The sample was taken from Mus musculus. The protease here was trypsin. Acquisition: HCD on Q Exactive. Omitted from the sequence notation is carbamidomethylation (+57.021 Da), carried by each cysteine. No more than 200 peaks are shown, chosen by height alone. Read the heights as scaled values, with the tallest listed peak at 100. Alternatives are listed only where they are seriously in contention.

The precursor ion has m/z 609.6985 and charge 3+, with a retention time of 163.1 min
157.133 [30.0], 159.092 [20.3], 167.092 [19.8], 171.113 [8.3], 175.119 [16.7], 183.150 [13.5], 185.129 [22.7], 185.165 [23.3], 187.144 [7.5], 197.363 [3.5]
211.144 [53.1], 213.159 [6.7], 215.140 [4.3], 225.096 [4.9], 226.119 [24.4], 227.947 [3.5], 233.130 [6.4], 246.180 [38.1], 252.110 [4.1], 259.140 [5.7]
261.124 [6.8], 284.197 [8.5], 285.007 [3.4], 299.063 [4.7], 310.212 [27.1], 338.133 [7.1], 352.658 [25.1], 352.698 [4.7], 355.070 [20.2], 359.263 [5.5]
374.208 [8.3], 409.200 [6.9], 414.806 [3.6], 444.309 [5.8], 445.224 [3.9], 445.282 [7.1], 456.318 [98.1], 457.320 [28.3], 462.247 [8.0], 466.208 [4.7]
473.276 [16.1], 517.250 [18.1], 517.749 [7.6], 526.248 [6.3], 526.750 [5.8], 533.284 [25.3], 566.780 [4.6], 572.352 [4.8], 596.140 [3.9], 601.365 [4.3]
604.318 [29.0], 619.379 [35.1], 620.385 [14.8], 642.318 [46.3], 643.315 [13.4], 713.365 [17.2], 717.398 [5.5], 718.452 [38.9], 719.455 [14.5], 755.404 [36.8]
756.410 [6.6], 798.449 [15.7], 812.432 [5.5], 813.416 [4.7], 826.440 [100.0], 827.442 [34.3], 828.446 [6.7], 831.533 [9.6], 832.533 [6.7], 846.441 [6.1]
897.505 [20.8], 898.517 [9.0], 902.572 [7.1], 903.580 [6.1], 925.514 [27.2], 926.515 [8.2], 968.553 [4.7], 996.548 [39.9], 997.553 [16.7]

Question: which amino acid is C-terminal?
That is lysine (K).

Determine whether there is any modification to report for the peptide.
Negative.

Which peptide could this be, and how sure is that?
LADRADLAVAIVYPLVK
Conf.: firm, 99%

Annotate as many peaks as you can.
m/z 246.180: y2 +VK
m/z 359.263: y3 +L
m/z 456.318: y4 +P
m/z 619.379: y5 +Y
m/z 718.452: y6 +V
m/z 831.533: y7 +I
m/z 902.572: y8 +A
m/z 185.129: b2 +LA
m/z 642.318: b6
m/z 755.404: b7 +L
m/z 826.440: b8 +A
m/z 925.514: b9 +V
m/z 996.548: b10 +A
m/z 157.133: a2
m/z 798.449: a8
m/z 968.553: a10
m/z 171.113: internal AV
m/z 183.150: internal PL-CO
m/z 185.165: internal IV-CO
m/z 211.144: internal PL
m/z 213.159: internal IV
m/z 233.130: internal YP-CO
m/z 261.124: internal YP
m/z 284.197: internal LAV
m/z 310.212: internal PLV
m/z 374.208: internal YPL
m/z 473.276: internal IVYP
m/z 457.320: y4 iso1
m/z 620.385: y5 iso1
m/z 719.455: y6 iso1
m/z 756.410: b7 iso1
m/z 827.442: b8 iso1
m/z 828.446: b8 iso2
m/z 832.533: y7 iso1
m/z 903.580: y8 iso1
m/z 926.515: b9 iso1
m/z 997.553: b10 iso1